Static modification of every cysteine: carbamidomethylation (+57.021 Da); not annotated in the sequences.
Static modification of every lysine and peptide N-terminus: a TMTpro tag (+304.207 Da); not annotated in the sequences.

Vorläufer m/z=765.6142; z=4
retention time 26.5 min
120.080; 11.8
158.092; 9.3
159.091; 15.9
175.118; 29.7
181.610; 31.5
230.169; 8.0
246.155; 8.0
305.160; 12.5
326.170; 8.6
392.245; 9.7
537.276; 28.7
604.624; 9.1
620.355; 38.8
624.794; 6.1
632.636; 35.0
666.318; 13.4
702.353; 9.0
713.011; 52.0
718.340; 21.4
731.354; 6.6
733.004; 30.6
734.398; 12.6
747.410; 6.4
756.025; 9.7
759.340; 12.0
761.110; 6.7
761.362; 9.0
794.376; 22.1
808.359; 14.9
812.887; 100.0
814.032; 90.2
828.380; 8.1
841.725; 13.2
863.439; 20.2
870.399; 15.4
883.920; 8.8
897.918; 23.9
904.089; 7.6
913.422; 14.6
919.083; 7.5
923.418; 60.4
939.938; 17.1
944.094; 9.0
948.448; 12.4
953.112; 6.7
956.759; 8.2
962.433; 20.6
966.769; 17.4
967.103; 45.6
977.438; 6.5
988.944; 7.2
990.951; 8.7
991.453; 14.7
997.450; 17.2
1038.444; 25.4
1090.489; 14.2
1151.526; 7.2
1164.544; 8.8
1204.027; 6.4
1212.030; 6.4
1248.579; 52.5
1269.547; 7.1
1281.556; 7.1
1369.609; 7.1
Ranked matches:
1) SLDNEWDRDYGRPLDEQESQFR | confident, 99%
Modifications: only the fixed ones
Monoisotopic mass: 3058.4341 Da
Matched intensity: 77%
Source protein: YLP motif-containing protein 1 (YLPM1, P49750)
Location: 1303-1324
Taxon: Homo sapiens
Order not fixed by the main ion series: L2-D3, W6-D7, S19-Q20
Ion assignments: 812.887 y13^2, 814.032 y19^3, 923.418 y7, 1248.579 y10, 713.011 b15^3, 620.355 b3, 632.636 y15^3, 733.004 y17^3, 175.118 y1, 537.276 y4, 1038.444 y8, 897.918 b12-NH3^2, 794.376 y6, 718.340 b9^2, 863.439 b5, 997.450 y16-NH3^2, 939.938 y15-NH3^2, 159.091 imm W, 870.399 y14^2, 913.422 b20^3, 1090.489 y17-NH3^2, 666.318 y5, 841.725 b18^3, 734.398 b4, 305.160 y2-NH3, 948.448 y15^2, 120.080 imm F, 756.025 b16^3, 392.245 b1, 158.092 y1-NH3, 604.624 b12^3, 761.362 prec-NH3^4, 1164.544 b7, 326.170 int. PLD, 828.380 b11^2, 1151.526 y9, 1269.547 y20-NH3^2, 761.110 prec-H2O^4, 731.354 y12^2, 1212.030 y19-NH3^2, 624.794 y10^2

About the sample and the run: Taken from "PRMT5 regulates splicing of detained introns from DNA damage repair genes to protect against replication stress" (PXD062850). Sampled organism(s): Homo sapiens. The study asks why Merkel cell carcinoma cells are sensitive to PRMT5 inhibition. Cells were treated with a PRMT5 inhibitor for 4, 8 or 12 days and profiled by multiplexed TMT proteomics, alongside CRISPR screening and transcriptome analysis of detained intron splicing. Protease used: trypsin. Acquisition: HCD on Orbitrap Eclipse.